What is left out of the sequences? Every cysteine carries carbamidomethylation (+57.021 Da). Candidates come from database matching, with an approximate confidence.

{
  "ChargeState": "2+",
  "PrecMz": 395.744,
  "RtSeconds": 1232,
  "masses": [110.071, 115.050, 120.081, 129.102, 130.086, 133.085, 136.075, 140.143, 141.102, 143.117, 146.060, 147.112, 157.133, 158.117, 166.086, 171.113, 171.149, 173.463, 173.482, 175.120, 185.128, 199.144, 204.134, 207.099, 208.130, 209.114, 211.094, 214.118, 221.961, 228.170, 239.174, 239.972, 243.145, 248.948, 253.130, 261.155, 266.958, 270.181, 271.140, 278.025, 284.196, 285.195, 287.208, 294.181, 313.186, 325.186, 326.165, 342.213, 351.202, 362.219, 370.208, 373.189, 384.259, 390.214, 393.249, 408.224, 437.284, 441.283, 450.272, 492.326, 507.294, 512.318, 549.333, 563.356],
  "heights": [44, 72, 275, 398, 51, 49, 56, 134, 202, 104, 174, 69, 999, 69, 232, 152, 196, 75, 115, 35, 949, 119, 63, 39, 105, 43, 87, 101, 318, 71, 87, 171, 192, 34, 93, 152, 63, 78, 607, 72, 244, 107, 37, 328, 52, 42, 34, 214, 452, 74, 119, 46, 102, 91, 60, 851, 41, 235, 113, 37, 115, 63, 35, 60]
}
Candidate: GLIVFNK (30%); GILVFNK (30%); GIIVFNK (30%)
Identified fragments, assuming the first: 147.112 (y1) | 261.155 (y2) | 408.224 (y3) | 507.294 (y4) | 171.113 (b2) | 284.196 (b3) | 129.102 (y1-H2O) | 130.086 (y1-NH3) | 243.145 (y2-H2O) | 390.214 (y3-H2O) | 512.318 (b5-H2O) | 143.117 (a2) | 120.081 (imm F)

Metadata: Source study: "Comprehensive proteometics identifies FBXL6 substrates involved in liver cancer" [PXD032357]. The analysed material came from Mus musculus. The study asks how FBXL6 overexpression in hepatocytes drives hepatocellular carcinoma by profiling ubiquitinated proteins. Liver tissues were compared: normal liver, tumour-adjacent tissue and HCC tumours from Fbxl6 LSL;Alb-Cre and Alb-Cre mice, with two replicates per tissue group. Recorded for this sample: material: liver tissue; health: hepatocellular carcinoma. Peptides were generated by digestion with trypsin. Tandem mass spectra were obtained on Orbitrap Fusion by means of HCD fragmentation.